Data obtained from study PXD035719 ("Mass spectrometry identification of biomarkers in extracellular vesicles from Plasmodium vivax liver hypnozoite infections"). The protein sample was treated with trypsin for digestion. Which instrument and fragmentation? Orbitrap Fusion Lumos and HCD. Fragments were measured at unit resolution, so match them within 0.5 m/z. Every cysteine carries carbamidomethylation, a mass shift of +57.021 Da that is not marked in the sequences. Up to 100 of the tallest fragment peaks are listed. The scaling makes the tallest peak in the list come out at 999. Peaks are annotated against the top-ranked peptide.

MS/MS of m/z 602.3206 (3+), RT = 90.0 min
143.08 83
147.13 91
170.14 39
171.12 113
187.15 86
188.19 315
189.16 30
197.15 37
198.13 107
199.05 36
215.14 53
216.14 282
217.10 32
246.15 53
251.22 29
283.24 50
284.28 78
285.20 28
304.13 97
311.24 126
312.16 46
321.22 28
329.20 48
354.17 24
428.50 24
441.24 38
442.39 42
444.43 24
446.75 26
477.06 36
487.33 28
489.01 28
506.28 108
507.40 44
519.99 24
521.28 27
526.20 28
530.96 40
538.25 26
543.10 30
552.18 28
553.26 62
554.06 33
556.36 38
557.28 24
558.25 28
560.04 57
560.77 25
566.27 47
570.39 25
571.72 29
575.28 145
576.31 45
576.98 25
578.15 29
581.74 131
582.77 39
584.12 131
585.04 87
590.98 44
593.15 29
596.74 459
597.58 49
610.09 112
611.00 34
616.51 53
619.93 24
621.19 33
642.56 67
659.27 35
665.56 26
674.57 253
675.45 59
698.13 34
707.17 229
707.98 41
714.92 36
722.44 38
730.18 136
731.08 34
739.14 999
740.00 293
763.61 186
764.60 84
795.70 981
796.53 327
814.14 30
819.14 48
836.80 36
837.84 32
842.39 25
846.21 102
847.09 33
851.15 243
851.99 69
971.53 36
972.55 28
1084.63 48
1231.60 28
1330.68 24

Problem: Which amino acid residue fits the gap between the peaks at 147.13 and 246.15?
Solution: That is a gap of 99.02, so it matches valine (V) (residue mass 99.07).

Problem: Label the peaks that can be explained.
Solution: y1 at 147.13, y2 at 246.15, y4 at 506.28, y6 at 722.44, y10 2+ at 610.09, y11 2+ at 674.57, y12 2+ at 739.14, y13 2+ at 795.70, y14 2+ at 846.21, b2 at 216.14, b3 at 329.20, y12-H2O 2+ at 730.18, b2-H2O at 198.13, b4-NH3 at 441.24, b10-H2O 2+ at 584.12, a2 at 188.19, b3-H2O or y5 2+ at 311.24, prec-H2O 3+ at 596.74, y4 isotope at 507.40

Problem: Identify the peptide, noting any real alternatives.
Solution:
- NTIEELNRLTDM[Oxidation]LVK - 99%

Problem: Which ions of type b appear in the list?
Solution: b2 and b3.

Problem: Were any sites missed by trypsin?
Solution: 1 altogether: after R8.